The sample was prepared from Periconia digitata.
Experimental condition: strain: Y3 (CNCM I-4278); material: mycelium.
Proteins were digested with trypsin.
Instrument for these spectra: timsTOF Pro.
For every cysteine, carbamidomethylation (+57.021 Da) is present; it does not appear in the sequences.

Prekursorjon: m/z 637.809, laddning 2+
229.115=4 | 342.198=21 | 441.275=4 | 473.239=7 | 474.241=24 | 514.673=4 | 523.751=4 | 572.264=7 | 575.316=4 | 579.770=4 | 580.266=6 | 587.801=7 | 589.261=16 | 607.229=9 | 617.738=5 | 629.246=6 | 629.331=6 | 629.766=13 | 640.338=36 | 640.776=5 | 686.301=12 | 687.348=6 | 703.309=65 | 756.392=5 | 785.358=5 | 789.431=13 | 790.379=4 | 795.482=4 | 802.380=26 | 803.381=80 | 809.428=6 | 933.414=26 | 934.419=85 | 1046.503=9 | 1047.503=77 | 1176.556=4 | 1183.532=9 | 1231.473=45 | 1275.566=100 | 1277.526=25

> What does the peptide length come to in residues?
Length: 11 residues.

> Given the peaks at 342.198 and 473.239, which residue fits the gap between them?
The separation is 131.041, consistent with methionine (M) at residue mass 131.040.

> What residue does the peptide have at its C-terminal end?
R (arginine).

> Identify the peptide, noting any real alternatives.
VEIMVNDQGNR
Reliability: confident
Lower-ranked matches: none

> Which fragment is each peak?
- 474.241: y(4)+
- 589.261: y(5)+
- 703.309: y(6)+
- 802.380: y(7)+
- 933.414: y(8)+
- 1046.503: y(9)+
- 523.751: y(9)++
- 229.115: b(2)+
- 342.198: b(3)+
- 473.239: b(4)+
- 785.358: y(7)-NH3+
- 579.770: y(10)-NH3++